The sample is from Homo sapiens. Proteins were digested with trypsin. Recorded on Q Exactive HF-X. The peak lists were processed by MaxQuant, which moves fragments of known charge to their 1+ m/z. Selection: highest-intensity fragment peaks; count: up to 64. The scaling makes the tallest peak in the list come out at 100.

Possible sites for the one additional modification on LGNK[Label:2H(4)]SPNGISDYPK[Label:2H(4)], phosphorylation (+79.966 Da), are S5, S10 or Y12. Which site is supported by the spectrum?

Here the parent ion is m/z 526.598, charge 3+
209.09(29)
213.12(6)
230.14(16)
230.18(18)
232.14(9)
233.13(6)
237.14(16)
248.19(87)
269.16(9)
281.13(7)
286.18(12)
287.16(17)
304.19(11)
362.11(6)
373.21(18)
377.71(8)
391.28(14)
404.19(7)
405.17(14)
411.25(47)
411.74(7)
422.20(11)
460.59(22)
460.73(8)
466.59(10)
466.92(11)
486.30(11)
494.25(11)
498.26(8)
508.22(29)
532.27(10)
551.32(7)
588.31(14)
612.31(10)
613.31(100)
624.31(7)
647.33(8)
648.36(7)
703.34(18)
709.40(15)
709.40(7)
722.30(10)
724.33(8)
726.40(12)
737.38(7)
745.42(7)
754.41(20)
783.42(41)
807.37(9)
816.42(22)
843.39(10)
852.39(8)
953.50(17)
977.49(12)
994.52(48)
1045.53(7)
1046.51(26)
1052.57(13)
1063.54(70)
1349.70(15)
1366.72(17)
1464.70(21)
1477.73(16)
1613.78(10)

The site turns out to be S5: LGNK[Label:2H(4)]S[Phospho]PNGISDYPK[Label:2H(4)]. Agreement with y5+ at 613.31, y7+ at 783.42 and y9+ at 994.52 is found for S5 but not for S10. Take y3+ at 411.25, y5+ at 613.31 and y9+ at 994.52: this evidence fits S5 and not Y12.

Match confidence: very high, 99%
Fragment assignments: y2-H2O+ at 230.18; y2+ at 248.19; int. GNK[Label:2H(4)] at 304.19; b8-H3PO4++ at 377.71; y3+ at 411.25; b5-H3PO4+ at 486.30; y10-H3PO4++ at 532.27; y5+ at 613.31; y11++ at 647.33; y13-NH3++ at 724.33; y6+ at 726.40; b8-H3PO4+ at 754.41; y7+ at 783.42; b8+ at 852.39; y9-NH3+ at 977.49; y9+ at 994.52; y10-H3PO4+ at 1063.54; y13-H3PO4+ at 1366.72; y13+ at 1464.70